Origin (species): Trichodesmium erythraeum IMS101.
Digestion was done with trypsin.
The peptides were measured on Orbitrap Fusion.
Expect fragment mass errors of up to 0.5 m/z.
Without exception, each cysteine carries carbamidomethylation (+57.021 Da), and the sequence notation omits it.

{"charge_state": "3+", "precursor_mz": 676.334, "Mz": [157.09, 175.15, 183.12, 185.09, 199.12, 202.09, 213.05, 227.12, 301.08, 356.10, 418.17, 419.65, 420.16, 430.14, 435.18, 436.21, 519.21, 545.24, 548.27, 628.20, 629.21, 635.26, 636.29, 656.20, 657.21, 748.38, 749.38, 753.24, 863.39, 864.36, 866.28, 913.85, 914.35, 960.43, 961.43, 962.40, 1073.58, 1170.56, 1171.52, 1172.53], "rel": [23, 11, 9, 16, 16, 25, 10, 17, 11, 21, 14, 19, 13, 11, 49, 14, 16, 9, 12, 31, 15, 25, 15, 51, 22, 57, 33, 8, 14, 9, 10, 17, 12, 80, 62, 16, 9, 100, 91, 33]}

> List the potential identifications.
SNPEEYHPLPDLSIPYR (prob. 99%)

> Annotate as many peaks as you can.
157.09: y(1)-H2O | 175.15: y(1) | 185.09: b(2)-NH3 | 202.09: b(2) | 418.17: y(3)-NH3 | 435.18: y(3) | 436.21: y(3) 13C | 548.27: y(4) | 635.26: y(5) | 748.38: y(6) | 749.38: y(6) 13C | 863.39: y(7) | 864.36: y(7) 13C | 913.85: y(15)++ | 960.43: y(8) | 961.43: y(8) 13C | 1073.58: y(9) | 1170.56: y(10) | 1171.52: y(10) 13C

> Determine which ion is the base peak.
m/z 1170.56 represents y(10), namely the last 10 residues (PLPDLSIPYR), charge 1+.

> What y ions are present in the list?
y1, y3, y4, y5, y6, y7, y8, y9, y10 and y15.